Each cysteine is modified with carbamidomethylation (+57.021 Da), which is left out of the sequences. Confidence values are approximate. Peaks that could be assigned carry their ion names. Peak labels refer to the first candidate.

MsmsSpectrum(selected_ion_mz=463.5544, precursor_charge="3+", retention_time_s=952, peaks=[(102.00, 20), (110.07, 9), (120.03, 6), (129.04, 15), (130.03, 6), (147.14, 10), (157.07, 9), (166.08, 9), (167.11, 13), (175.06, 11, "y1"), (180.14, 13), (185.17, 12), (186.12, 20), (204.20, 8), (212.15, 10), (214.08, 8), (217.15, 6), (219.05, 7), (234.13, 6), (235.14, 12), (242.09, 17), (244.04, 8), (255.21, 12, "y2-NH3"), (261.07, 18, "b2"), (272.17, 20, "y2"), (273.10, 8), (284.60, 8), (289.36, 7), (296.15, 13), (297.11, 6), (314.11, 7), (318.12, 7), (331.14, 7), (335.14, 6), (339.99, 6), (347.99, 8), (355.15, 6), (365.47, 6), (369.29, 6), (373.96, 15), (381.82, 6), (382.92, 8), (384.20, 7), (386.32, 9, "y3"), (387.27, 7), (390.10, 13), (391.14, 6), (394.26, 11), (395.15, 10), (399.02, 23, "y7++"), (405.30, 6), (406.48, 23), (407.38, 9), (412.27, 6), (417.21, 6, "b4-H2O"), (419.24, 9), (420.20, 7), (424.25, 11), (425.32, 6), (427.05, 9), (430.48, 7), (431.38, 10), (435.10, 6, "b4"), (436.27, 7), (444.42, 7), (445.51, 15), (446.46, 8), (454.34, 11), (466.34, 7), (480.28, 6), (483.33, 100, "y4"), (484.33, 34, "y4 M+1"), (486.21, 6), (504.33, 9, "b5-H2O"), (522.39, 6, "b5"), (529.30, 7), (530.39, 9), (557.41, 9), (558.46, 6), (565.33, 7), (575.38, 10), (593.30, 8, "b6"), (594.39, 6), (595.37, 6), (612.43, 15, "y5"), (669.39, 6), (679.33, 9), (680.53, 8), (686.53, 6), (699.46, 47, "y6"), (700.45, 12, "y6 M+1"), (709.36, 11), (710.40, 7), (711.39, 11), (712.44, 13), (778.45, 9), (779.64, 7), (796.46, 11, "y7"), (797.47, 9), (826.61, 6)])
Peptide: IM[Oxidation]SSSAPSEPNPR
Estimated probability: 99%
Mods: oxidation on M2
Formula: C56H93N17O22S
Precursor error: +0.9 ppm
Share of listed intensity explained: 32%
Bonds covered: 10 of 12
From protein: Uncharacterized protein (TGME49_215430, A0A125YME7)
Species: Toxoplasma gondii
Order not shown by the fragments: I1-M2

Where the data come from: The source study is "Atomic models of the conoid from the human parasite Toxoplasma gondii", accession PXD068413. The specimen is from Toxoplasma gondii. Isolated conoid preparation run on 12% Bis-Tris SDS-PAGE, lanes cut into three sections and pooled, in-gel trypsin digestion; 2 h gradient on C18 CSH nanocolumn, Orbitrap Eclipse OT-IT-HCD. Digestion enzyme: trypsin. MS instrument: Orbitrap Eclipse. The fragment scans are low resolution (about ±0.5 m/z).